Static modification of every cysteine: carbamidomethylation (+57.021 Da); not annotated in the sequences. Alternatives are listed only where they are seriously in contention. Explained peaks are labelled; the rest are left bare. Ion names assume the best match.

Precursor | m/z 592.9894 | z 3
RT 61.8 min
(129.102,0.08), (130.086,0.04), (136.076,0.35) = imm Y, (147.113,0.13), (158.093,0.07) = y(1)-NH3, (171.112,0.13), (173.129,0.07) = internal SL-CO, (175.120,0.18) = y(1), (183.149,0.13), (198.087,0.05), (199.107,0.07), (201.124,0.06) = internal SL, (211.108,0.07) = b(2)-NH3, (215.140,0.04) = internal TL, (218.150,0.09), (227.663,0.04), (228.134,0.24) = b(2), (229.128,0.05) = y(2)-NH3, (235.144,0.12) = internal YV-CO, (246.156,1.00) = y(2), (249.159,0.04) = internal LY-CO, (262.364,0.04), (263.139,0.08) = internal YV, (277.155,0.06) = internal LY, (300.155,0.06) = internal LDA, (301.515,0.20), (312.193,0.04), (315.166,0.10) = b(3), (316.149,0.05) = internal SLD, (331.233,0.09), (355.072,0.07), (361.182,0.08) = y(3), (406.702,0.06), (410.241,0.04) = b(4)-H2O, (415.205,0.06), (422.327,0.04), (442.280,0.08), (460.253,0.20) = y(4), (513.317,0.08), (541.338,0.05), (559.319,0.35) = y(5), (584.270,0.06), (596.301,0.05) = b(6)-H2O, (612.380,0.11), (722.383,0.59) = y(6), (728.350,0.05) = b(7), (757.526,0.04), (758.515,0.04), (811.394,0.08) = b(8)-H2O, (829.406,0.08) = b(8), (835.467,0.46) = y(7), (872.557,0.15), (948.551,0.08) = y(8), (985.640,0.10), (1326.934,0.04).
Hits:
#1 VQSLDANTLLYVVDAR: high, 99%
Modified residues: none
Formula: C78H129N21O26
Precursor error: +2.6 ppm
Matched intensity: 69%
Neutral mass: 1775.946 Da
Stretches of unproven order: V1-Q2, L4-N7

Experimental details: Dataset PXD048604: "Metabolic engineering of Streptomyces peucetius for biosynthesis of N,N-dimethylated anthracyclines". The sample was obtained from Streptomyces peucetius subsp. caesius. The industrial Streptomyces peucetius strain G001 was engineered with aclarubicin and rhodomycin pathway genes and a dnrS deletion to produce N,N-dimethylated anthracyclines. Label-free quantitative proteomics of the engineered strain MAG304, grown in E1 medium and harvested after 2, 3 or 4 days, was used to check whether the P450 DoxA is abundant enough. The sample was digested using trypsin. Fragmentation by HCD; spectra measured on Q Exactive HF.